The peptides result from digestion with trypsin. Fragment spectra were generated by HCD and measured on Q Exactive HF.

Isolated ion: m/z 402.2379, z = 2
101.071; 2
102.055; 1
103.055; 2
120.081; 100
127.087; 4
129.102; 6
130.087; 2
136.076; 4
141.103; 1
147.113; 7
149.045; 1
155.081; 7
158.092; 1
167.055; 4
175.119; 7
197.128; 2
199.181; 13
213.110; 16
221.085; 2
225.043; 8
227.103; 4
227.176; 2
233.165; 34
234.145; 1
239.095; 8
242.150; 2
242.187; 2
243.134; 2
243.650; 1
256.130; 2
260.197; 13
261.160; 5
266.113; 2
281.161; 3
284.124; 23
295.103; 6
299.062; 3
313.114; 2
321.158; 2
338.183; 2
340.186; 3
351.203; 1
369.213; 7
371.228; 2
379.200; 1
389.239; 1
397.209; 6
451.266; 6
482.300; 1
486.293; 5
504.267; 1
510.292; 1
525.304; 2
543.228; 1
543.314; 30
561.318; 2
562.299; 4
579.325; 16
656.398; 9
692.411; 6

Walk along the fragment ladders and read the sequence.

The precursor m/z of 402.2379 at charge 2+ translates to a neutral mass of 802.461 Da.

The y ladder begins at 19.018 (water plus a proton) and is read from the C-terminus:
y1 147.113: +128.095 = K
y2 260.197: +113.084 = L/I
y3 389.239: +129.042 = E
y4 486.293: +97.054 = P
y5 543.314: +57.021 = G
y6 656.398: +113.084 = L/I
How far from the last y ion to MH+? 147.07 = F

Matched to FLGPELK, 802.459 Da calc. The masses do not tell L from I, so that choice is not read from the ladders.

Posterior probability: 0.99
Ions assigned:
- 147.113: y1
- 260.197: y2
- 389.239: y3
- 486.293: y4
- 243.650: y4^2
- 543.314: y5
- 656.398: y6
- 261.160: b2
- 129.102: y1-H2O
- 130.087: y1-NH3
- 242.187: y2-H2O
- 371.228: y3-H2O
- 525.304: y5-H2O
- 233.165: a2
- 127.087: GP-CO internal
- 155.081: GP internal
- 227.103: PE internal
- 243.134: EL internal
- 266.113: GPE-H2O internal
- 284.124: GPE internal
- 340.186: PEL internal
- 397.209: LGPE internal
- 102.055: imm. E
- 120.081: imm. F